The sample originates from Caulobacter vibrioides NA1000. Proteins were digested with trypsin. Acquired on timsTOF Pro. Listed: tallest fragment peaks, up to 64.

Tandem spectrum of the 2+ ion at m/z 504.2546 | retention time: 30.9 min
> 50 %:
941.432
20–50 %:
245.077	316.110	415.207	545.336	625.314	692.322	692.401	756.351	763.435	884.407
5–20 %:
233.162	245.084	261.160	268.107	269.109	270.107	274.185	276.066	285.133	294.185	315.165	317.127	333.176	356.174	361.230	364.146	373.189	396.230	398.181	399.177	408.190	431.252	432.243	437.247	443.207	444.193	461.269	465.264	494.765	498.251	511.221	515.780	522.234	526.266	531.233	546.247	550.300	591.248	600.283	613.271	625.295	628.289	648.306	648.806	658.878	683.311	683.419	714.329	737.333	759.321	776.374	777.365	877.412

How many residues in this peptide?
It has 9 residues.

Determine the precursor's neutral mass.
1006.495 Da [(m/z − 1.00728) × 2].

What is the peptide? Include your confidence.
- DEAFLVEGK - secure

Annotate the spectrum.
245.077 -> b2+ | 315.165 -> y3-H2O+ | 316.110 -> b3+ | 333.176 -> y3+ | 432.243 -> y4+ | 545.336 -> y5+ | 692.401 -> y6+ | 763.435 -> y7+

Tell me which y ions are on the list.
y3, y4, y5, y6 and y7.

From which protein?
Ribokinase (rbsK, A0A0H3C8D6), residues 231 to 239.

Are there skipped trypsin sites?
No site was missed.